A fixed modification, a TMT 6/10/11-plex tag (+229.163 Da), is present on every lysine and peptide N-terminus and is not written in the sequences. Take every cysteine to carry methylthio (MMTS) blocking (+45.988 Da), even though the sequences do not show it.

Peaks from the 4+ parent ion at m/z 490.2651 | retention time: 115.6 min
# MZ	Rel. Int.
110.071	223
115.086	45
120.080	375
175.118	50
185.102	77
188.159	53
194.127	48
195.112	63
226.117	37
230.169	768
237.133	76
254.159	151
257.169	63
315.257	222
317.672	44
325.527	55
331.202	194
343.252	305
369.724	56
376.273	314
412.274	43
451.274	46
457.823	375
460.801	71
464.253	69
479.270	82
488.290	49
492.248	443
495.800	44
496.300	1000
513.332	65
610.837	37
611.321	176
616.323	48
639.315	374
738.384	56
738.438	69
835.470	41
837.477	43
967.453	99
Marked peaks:
110.07	immonium H
120.08	immonium F
226.12	internal PQ
230.17	cleaved tag
254.16	internal PR
257.17	y2++
315.26	a1
331.20	y6+++
343.25	b1
369.72	y4++
376.27	y1
464.25	a2
479.27	internal PRPQ
492.25	b2
496.30	y6++
513.33	y2
610.84	y8++
611.32	a3
616.32	internal PRPQH
639.32	b3
738.38	b4
738.44	y4
967.45	b6
Best hit: ICFVNDPRPQHK
Certainty: confident, 99%
Runners-up: none in contention
Modified residues: only the fixed ones
Molecular formula: C81[13C]8H142N22[15N]2O21S2
Calculated mass: 1957.0432 Da
Intensity explained: 81%
Bonds covered: 8 of 11
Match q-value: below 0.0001
Stretches of unproven order: N5-D6, P7-R8, P9-Q10

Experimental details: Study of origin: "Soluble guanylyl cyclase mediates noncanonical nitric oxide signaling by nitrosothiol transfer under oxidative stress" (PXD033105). The study covers Mus musculus and Rattus norvegicus. Digestion was done with trypsin. MS used: Q Exactive HF.